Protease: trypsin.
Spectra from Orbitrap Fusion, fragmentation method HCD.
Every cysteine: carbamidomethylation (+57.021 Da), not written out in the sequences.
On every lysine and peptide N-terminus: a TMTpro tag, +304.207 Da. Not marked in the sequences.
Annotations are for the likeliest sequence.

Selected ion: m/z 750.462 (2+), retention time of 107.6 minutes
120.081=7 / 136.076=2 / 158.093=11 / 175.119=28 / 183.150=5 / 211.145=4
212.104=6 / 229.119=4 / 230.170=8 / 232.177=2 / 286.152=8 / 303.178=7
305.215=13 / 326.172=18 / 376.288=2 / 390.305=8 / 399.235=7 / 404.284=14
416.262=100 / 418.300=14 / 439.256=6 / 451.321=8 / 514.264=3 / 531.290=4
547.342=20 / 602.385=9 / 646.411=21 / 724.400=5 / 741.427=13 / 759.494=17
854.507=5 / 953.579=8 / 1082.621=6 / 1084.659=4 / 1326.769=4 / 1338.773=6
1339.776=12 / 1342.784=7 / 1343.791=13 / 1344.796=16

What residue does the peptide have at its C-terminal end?
R, arginine.

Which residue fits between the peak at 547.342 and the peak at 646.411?
gap=99.069; residue=valine (V); residue mass=99.068

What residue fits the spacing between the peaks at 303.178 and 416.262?
A residue mass of 113.084, that of leucine or isoleucine (L/I), matches the observed gap of 113.084.

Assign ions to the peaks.
158.093 is y1-NH3, 175.119 is y1, 183.150 is int. LP-CO, 211.145 is int. LP, 229.119 is int. EV, 286.152 is y3-NH3, 303.178 is y3, 305.215 is tag ion, 326.172 is int. PID, 390.305 is a1, 399.235 is y4-NH3, 416.262 is y4, 418.300 is b1, 439.256 is int. EVLP, 514.264 is y5-NH3, 531.290 is y5, 547.342 is b2, 646.411 is b3, 724.400 is y7-NH3, 741.427 is y7, 759.494 is b4, 854.507 is y8, 953.579 is y9, 1082.621 is y10, 1084.659 is b7

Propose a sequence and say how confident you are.
IEVLPIDIGAR - firm

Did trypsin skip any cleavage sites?
Missed sites: 0.